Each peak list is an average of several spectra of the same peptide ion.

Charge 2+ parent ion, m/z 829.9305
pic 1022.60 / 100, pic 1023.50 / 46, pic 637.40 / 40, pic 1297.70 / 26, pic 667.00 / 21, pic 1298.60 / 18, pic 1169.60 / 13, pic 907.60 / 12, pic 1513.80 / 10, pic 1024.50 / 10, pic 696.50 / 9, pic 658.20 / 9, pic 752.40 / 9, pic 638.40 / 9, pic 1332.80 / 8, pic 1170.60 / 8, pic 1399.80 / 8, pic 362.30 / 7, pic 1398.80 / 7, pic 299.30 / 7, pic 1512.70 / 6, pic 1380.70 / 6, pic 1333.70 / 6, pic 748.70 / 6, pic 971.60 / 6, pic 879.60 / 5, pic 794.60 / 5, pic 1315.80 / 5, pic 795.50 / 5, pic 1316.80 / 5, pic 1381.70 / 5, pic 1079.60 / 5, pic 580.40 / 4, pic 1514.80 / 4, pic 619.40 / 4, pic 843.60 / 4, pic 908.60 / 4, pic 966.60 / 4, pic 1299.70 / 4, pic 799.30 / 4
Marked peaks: 1022.60 b8, 1023.50 b8 M+1, 637.40 y5, 1297.70 b10, 667.00 y11^2, 1298.60 b10 M+1, 1169.60 b9, 907.60 b7, 658.20 y11-H2O^2, 752.40 y6, 638.40 y5 M+1, 1332.80 y11, 1170.60 b9 M+1, 362.30 y3, 1398.80 b11, 299.30 a2, 1512.70 b12, 1380.70 b11-H2O, 1333.70 y11 M+1, 748.70 y12^2, 879.60 a7, 794.60 b6, 1315.80 y11-NH3, 1316.80 y11-NH3 M+1, 1079.60 y9, 580.40 b4, 619.40 y5-H2O, 908.60 b7 M+1, 966.60 y8
Putative IDs:
  YYPRLTLDFQTNK [99%]
Mods: none | Calculated monoisotopic mass: 1657.8464 Da | Matched intensity: 86% | Bonds covered: 11 of 12 | Residues the ladder does not order: P3-R4

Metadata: This sample is of Schizosaccharomyces pombe origin. Method used for fragmentation: CID. MS2 resolution: low (0.5 m/z tolerance).